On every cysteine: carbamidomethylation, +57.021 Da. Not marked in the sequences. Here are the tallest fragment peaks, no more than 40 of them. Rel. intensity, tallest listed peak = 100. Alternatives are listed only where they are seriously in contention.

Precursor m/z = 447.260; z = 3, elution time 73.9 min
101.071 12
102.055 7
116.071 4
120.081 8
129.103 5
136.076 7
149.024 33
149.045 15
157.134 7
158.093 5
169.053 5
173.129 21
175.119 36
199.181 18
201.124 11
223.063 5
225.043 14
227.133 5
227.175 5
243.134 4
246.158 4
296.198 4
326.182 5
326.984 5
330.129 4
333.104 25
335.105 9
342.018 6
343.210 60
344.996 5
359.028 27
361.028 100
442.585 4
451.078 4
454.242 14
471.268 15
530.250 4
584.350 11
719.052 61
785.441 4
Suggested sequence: LLSLEEALQPAR - 99%
PTMs: none; Chemical formula: C59H102N16O19; Share of listed intensity explained: 34%; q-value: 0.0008; From protein: Deacetylase PdaC domain-containing protein (HMPREF9195_01184, A0AA87NS56); Location: 135-146; Order not shown by the fragments: S3-A7
Peak annotations: 175.119 is y1; 246.158 is y2; 343.210 is y3; 471.268 is y4; 584.350 is y5; 227.175 is b2; 158.093 is y1-NH3; 326.182 is y3-NH3; 454.242 is y4-NH3; 296.198 is b3-H2O; 199.181 is a2; 330.129 is internal EEA; 101.071 is immonium Q; 102.055 is immonium E

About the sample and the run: Recorded for this sample: organism: Treponema sp. T19; material: cell pellet. The proteins underwent trypsin digestion. The instrument used was Q Exactive.